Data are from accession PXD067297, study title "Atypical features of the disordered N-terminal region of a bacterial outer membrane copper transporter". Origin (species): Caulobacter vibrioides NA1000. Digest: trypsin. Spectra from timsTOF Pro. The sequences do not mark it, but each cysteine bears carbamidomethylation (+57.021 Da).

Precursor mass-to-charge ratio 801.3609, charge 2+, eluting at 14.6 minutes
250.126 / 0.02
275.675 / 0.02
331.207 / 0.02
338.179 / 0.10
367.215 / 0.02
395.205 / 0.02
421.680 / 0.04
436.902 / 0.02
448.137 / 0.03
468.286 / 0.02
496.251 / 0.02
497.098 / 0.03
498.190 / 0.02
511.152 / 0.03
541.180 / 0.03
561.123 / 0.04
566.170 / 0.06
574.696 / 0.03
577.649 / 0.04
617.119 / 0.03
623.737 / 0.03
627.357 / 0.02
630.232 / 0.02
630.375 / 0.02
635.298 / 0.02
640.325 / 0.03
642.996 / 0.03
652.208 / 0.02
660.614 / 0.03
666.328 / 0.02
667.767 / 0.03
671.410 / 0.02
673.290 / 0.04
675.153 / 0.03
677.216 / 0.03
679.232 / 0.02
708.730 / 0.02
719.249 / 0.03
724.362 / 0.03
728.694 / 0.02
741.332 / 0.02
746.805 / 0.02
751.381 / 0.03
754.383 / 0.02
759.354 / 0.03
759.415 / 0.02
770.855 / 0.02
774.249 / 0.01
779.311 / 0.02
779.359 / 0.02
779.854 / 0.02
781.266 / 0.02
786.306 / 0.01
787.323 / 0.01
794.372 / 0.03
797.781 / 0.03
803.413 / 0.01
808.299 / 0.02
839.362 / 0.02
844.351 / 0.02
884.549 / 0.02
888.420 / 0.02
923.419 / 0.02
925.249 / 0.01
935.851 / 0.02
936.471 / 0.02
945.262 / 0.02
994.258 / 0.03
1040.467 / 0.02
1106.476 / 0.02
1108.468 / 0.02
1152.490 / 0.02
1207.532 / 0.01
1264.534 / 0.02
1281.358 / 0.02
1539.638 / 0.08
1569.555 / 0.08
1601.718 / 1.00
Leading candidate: unassigned
Observed mass: 1600.707 Da